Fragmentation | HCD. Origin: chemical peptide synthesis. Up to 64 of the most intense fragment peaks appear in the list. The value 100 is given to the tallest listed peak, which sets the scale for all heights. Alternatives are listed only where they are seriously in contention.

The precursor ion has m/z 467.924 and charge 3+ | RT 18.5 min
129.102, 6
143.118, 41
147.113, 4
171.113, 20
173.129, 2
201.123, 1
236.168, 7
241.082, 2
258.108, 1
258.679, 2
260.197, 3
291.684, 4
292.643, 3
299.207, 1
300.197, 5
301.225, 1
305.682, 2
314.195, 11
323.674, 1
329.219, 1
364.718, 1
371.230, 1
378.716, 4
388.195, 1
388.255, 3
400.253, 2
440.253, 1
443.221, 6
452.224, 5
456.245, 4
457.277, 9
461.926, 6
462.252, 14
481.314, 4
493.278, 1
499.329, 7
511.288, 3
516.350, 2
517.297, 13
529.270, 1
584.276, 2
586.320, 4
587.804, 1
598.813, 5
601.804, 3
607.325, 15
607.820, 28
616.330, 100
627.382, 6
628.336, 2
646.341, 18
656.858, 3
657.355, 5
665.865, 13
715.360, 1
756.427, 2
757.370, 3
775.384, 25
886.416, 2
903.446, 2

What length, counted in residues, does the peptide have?
Peptide length = 12 residues.

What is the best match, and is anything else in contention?
  AVKTVQEEEQLK | 0.99

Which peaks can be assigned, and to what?
147.113 y1, 260.197 y2, 388.255 y3, 517.297 y4, 646.341 y5, 323.674 y5(2+), 775.384 y6, 388.195 y6(2+), 903.446 y7, 452.224 y7(2+), 616.330 y10(2+), 665.865 y11(2+), 171.113 b2, 299.207 b3, 400.253 b4, 499.329 b5, 627.382 b6, 314.195 b6(2+), 756.427 b7, 378.716 b7(2+), 628.336 b11(2+), 129.102 y1-H2O, 371.230 y3-NH3, 757.370 y6-H2O, 886.416 y7-NH3, 443.221 y7-H2O(2+), 607.325 y10-H2O(2+), 607.820 y10-NH3(2+), 656.858 y11-H2O(2+), 657.355 y11-NH3(2+), 481.314 b5-H2O, 305.682 b6-NH3(2+), 143.118 a2, 462.252 precursor-NH3(3+), 173.129 int TV-CO, 201.123 int TV, 258.108 int QE, 329.219 int VKT, 457.277 int KTVQ

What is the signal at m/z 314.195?
For m/z 314.195, the assignment is b6(2+): the first 6 residues (AVKTVQ), charge 2+.

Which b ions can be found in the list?
b2, b3, b4, b5, b6, b7 and b11.

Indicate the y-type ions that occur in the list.
y1, y2, y3, y4, y5, y6, y7, y10 and y11.

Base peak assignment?
The m/z 616.330 peak is y10(2+), meaning the last 10 residues (KTVQEEEQLK), charge 2+.